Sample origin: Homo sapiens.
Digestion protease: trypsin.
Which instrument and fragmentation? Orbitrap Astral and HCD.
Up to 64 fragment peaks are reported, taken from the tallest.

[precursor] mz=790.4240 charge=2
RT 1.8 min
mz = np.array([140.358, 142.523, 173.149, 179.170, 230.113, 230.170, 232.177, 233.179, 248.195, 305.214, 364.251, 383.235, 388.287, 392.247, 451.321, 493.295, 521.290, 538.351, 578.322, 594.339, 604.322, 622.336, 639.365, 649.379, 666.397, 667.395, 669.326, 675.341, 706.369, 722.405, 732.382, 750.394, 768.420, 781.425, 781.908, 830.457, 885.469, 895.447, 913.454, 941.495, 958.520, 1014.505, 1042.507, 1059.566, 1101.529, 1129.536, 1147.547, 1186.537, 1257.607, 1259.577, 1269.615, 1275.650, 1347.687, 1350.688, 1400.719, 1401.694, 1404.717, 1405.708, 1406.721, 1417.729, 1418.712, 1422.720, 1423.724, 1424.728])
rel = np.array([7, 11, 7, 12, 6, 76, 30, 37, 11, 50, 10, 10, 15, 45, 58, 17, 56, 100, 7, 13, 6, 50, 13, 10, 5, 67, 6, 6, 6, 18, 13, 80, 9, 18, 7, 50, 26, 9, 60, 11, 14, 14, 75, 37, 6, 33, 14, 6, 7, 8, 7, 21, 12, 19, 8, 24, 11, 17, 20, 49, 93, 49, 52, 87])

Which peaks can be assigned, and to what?
y1 = 451.321, y2 = 538.351, y3 = 667.395, y4 = 830.457, y5 = 958.520, y6 = 1059.566, b1 = 392.247, b2 = 521.290, b3 = 622.336, b4 = 750.394, b5 = 913.454, b6 = 1042.507, b7 = 1129.536, y3-H2O = 649.379, y5-NH3 = 941.495, b3-H2O = 604.322, b4-H2O = 732.382, b5-H2O = 895.447, a1 = 364.251, a2 = 493.295, a3 = 594.339, a4 = 722.405, a5 = 885.469, a6 = 1014.505, parent-H2O++ = 781.425, parent-NH3++ = 781.908, int. TQ = 230.113, whole tag = 305.214

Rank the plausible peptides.
[TMTpro]-SETQYESK[TMTpro]
Estimated confidence: 99%

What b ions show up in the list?
b1, b2, b3, b4, b5, b6 and b7.